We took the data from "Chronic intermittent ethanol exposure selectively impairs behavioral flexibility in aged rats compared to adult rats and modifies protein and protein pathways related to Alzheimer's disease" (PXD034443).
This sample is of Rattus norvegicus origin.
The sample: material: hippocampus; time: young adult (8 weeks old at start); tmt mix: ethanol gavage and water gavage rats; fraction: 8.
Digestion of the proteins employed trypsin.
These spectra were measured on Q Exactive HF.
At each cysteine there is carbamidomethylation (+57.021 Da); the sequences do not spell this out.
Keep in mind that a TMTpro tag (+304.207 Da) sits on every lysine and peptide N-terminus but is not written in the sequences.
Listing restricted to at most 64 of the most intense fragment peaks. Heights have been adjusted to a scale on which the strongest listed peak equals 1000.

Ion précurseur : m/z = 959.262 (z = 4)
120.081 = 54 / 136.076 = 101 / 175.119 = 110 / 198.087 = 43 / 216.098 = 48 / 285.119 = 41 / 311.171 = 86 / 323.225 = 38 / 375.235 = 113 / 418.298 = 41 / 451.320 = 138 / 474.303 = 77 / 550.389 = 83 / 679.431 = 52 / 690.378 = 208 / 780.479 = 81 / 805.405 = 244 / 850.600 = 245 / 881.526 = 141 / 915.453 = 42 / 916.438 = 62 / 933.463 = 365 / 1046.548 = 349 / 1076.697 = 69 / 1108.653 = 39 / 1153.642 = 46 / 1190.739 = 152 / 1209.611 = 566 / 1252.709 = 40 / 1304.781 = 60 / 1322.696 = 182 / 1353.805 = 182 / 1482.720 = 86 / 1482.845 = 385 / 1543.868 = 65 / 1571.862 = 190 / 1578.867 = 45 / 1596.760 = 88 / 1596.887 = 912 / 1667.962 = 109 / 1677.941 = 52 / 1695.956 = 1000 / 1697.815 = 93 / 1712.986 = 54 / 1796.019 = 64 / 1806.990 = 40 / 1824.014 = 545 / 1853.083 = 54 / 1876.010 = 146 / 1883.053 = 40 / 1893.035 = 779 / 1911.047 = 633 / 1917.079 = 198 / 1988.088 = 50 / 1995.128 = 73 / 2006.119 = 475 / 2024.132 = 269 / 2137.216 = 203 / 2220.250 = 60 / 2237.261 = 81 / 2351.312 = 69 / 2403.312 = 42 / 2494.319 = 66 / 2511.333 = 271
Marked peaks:
136.08 → immonium Y
175.12 → y1
198.09 → internal-QS-H2O
216.10 → internal-QS
375.24 → y3
418.30 → b1
474.30 → y4
690.38 → y6
805.41 → y7
850.60 → b2
915.45 → y8-H2O
916.44 → y8-NH3
933.46 → y8
1046.55 → y9
1076.70 → b4
1190.74 → b5
1209.61 → y10
1322.70 → y11
1353.81 → b6
1482.72 → y12
1482.85 → b7
1578.87 → b8-H2O
1596.76 → y13
1596.89 → b8
1667.96 → a9
1677.94 → b9-H2O
1695.96 → b9
1697.82 → y14
1796.02 → a10
1806.99 → b10-NH3
1824.01 → b10
1883.05 → a11
1893.04 → b11-H2O
1911.05 → b11
2006.12 → b12-H2O
2024.13 → b12
2137.22 → b13
2220.25 → b14-H2O
2494.32 → b16-H2O
Candidates, best first: {"LKPENYENVQSLLTNCIYLQDSEVTVR": "very high, 99%"}
Modified residues: only the fixed ones | Theoretical neutral mass: 3833.0166 Da | Bond coverage: 23 of 26 | Organism: Rattus norvegicus | Measured neutral mass: 3833.019 Da | Residues the ladder does not order: P3-E4, S22-E23, T25-V26